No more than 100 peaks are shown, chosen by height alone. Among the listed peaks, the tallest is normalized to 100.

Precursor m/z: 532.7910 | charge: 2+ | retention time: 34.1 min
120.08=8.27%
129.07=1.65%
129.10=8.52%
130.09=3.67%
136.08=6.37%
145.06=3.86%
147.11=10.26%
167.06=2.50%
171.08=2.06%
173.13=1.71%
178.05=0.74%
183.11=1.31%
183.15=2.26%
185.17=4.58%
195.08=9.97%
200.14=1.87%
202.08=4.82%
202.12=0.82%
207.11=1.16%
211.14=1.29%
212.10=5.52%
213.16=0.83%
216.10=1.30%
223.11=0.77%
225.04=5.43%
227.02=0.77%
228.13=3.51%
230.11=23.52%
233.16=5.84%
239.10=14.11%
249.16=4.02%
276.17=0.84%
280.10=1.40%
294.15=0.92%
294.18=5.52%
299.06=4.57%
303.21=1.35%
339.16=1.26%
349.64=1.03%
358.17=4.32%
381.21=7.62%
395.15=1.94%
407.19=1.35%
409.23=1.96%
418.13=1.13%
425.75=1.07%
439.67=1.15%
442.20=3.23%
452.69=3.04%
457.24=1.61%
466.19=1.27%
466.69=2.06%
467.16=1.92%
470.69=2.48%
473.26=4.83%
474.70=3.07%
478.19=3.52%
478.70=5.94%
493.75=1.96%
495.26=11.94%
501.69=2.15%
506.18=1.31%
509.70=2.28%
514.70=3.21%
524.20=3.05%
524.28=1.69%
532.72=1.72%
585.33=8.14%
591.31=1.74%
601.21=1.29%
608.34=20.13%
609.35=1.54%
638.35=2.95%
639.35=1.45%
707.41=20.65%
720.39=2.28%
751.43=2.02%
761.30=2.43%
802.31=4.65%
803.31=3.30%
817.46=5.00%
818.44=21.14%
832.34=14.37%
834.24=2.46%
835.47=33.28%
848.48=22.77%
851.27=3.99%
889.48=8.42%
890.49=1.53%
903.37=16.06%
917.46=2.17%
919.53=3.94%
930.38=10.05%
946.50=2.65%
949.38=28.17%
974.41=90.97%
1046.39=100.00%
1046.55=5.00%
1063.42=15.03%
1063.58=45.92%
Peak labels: 147.11 (y1); 294.18 (y2); 381.21 (y3); 495.26 (y4); 608.34 (y5); 707.41 (y6); 835.47 (y7); 230.11 (b2); 358.17 (b3); 457.24 (b4); 129.10 (y1-H2O); 130.09 (y1-NH3); 276.17 (y2-H2O); 591.31 (y5-NH3); 817.46 (y7-H2O); 818.44 (y7-NH3); 409.23 (y7-H2O^2); 946.50 (y8-NH3); 473.26 (y8-H2O^2); 212.10 (b2-H2O); 202.12 (a2); 524.28 (parent-NH3^2); 120.08 (immonium F); 609.35 (y5+i)
Putative peptide: TQQVLNSFK, almost certain
Monoisotopic mass: 1063.5662 Da
Precursor mass error: +1.2 ppm
Bond coverage: 7 of 8
Protein match: Clathrin heavy chain (PF3D7_1219100, Q8I5L6)
Position in protein: 460-468

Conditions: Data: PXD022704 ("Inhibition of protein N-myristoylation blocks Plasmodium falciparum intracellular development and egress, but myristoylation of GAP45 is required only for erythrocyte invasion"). Sample source (organism): Plasmodium falciparum 3D7. Saponin-lysed parasites; YnMyr-labelled proteins clicked to AzTB biotin, neutravidin-enriched, reduced, alkylated, on-bead trypsin digested, StageTip desalted; nanoLC C18 50 cm, Q Exactive DDA HCD, label-free quantification. Recorded for this sample: strain: 3D7; material: schizont-stage parasites (saponin-lysed infected erythrocytes); treatment: vehicle (DMSO); time: 11 hours labelling, 34 to 45 hours post-invasion; medium: RPMI 1640 with Albumax II; extract: YnMyr-labelled proteins, neutravidin enriched. Protein cleavage by trypsin. Instrument = Q Exactive.